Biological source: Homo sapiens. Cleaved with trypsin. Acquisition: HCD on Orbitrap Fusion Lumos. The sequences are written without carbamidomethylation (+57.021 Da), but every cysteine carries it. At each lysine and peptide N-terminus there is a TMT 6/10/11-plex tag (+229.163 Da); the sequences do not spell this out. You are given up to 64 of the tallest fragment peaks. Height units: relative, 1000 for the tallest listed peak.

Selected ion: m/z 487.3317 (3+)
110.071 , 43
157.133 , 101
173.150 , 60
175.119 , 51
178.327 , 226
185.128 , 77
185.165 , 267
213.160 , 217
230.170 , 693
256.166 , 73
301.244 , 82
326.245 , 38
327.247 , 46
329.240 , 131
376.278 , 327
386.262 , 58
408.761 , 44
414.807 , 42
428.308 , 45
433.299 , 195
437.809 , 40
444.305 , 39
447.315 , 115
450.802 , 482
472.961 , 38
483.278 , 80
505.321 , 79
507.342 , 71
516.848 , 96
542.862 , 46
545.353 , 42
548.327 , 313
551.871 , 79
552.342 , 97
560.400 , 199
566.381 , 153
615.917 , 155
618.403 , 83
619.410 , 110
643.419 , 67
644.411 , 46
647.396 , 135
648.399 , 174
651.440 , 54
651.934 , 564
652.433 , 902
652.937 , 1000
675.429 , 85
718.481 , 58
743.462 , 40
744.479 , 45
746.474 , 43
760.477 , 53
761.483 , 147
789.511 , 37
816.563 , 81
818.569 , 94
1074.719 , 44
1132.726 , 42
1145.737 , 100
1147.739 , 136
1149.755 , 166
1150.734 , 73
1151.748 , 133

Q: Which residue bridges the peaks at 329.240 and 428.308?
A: Subtraction gives 99.068, which matches the residue mass of valine (V) (99.068).

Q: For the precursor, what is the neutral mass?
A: The value is 1458.973 Da, the product of (m/z − 1.00728) and 3.

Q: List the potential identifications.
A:
#1 VVKDLAK (0.99)

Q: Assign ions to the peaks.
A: 230.170: tag ion, 301.244: a1, 329.240: b1, 376.278: y1, 428.308: b2, 447.315: y2, 450.802: b4++, 507.342: b5++, 516.848: y5++, 542.862: b6++, 560.400: y3, 566.381: y6++, 675.429: y4